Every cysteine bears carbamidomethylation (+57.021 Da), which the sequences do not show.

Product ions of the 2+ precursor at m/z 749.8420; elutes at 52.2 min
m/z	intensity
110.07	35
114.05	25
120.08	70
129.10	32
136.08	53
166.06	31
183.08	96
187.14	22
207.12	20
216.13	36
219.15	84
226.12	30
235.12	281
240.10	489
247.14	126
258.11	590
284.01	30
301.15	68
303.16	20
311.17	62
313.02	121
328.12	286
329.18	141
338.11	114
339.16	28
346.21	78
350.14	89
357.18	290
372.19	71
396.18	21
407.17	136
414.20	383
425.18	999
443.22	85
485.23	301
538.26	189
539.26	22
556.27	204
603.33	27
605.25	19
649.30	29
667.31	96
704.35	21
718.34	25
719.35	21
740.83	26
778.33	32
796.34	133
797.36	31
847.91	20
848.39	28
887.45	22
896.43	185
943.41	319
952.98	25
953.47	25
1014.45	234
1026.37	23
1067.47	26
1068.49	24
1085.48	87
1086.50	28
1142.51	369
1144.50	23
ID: (ac)-ASGVGAAFEELPHDG
Estimated confidence: 0.99
Lower-ranked matches: nothing close
Formula: C65H95N17O24 | Calculated mass: 1497.6736 Da | Matched intensity: 79% | Bond coverage: 11 of 14 | From protein: Tripartite motif-containing protein 44 (TRIM44, Q96DX7) | Taxon: Homo sapiens | Observed mass: 1497.669 Da | Order not shown by the fragments: S2-G3, H13-G15
Peak labels: 328.12 -> y3 | 425.18 -> y4 | 538.26 -> y5 | 667.31 -> y6 | 796.34 -> y7 | 943.41 -> y8 | 1014.45 -> y9 | 1085.48 -> y10 | 1142.51 -> y11 | 114.05 -> b1 | 258.11 -> b3 | 357.18 -> b4 | 414.20 -> b5 | 485.23 -> b6 | 556.27 -> b7 | 407.17 -> y4-H2O | 1067.47 -> y10-H2O | 183.08 -> b2-H2O | 240.10 -> b3-H2O | 339.16 -> b4-H2O | 396.18 -> b5-H2O | 329.18 -> a4 | 740.83 -> p-H2O++ | 207.12 -> PH-CO internal | 235.12 -> PH internal | 301.15 -> SGVG internal | 350.14 -> PHD internal | 110.07 -> imm H | 120.08 -> imm F

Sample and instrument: The sample is from Homo sapiens. Note that fragmentation was by HCD.